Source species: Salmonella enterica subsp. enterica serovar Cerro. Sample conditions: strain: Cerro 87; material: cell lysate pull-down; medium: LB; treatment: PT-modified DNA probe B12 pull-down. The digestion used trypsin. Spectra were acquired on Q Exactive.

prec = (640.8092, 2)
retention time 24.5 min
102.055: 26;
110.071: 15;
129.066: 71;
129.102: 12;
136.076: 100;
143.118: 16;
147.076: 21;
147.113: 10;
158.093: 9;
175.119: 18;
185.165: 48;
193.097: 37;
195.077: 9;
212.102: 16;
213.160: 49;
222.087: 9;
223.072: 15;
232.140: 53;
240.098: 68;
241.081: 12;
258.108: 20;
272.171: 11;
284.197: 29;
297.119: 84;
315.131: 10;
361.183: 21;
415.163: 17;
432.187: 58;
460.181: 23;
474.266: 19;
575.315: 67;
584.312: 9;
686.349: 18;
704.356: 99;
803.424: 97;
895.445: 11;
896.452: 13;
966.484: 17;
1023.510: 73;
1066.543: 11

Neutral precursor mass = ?
The calculation (m/z − 1.00728) × 2 returns 1279.604 Da.

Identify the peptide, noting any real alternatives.
EQGYVETLEGR 99%

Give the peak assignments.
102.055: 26 a_1;
110.071: 15 ?;
129.066: 71 ?;
129.102: 12 ?;
136.076: 100 imm(Y);
143.118: 16 ?;
147.076: 21 ?;
147.113: 10 ?;
158.093: 9 y_1-NH3;
175.119: 18 y_1;
185.165: 48 ?;
193.097: 37 ?;
195.077: 9 ?;
212.102: 16 ?;
213.160: 49 ?;
222.087: 9 ?;
223.072: 15 ?;
232.140: 53 y_2;
240.098: 68 b_2-H2O;
241.081: 12 b_2-NH3;
258.108: 20 b_2;
272.171: 11 ?;
284.197: 29 ?;
297.119: 84 b_3-H2O;
315.131: 10 b_3;
361.183: 21 y_3;
415.163: 17 ?;
432.187: 58 ?;
460.181: 23 b_4-H2O;
474.266: 19 y_4;
575.315: 67 y_5;
584.312: 9 ?;
686.349: 18 y_6-H2O;
704.356: 99 y_6;
803.424: 97 y_7;
895.445: 11 ?;
896.452: 13 ?;
966.484: 17 y_8;
1023.510: 73 y_9;
1066.543: 11 ?

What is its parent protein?
DNA polymerase I (polA, Q9F173, Salmonella typhimurium), residues 811 to 821 (shared; other genes: 2).